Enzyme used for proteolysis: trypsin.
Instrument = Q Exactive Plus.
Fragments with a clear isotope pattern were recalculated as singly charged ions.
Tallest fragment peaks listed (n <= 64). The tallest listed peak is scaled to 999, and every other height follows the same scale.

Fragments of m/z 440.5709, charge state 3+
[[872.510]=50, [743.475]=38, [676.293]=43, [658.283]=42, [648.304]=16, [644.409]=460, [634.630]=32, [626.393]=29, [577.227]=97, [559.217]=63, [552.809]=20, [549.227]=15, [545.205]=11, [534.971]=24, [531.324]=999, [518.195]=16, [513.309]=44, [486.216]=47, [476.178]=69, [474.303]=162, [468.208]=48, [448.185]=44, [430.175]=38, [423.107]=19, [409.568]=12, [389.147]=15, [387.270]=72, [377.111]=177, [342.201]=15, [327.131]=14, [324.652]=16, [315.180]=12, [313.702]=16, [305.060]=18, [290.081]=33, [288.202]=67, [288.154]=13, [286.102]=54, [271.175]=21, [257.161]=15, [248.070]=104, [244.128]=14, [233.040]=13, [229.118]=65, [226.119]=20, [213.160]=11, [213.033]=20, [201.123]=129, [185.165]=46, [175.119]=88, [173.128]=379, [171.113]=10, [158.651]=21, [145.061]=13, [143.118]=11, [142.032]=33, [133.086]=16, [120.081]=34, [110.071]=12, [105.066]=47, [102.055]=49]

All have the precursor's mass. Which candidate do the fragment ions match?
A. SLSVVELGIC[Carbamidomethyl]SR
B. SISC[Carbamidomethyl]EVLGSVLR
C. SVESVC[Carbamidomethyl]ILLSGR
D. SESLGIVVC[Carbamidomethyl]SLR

(B)
How many b and y ions match? 3 for A, 13 for B, 1 for C and 2 for D.

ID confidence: near certain
Assignments:
immonium E	102.055
int(LG-28)	143.118
int(GS)	145.061
int(LG)	171.113
a2	173.128
y1	175.119
int(VL-28)	185.165
b2	201.123
int(VL)	213.160
int(GSV-18)	226.119
int(EV)	229.118
int(GSV)	244.128
int(SC[Carbamidomethyl])	248.070
y5-18^2	257.161
y2-17	271.175
b3	288.154
y2	288.202
int(C[Carbamidomethyl]E)	290.081
y6-18^2	313.702
int(EVL)	342.201
int(SC[Carbamidomethyl]E)	377.111
y3	387.270
int(C[Carbamidomethyl]EV)	389.147
b4-18	430.175
b4	448.185
y4	474.303
int(SC[Carbamidomethyl]EV)	476.178
y5-18	513.309
y5	531.324
b5-18	559.217
b5	577.227
y6-18	626.393
y6	644.409
a6	648.304
b6-18	658.283
b6	676.293
y7	743.475
y8	872.510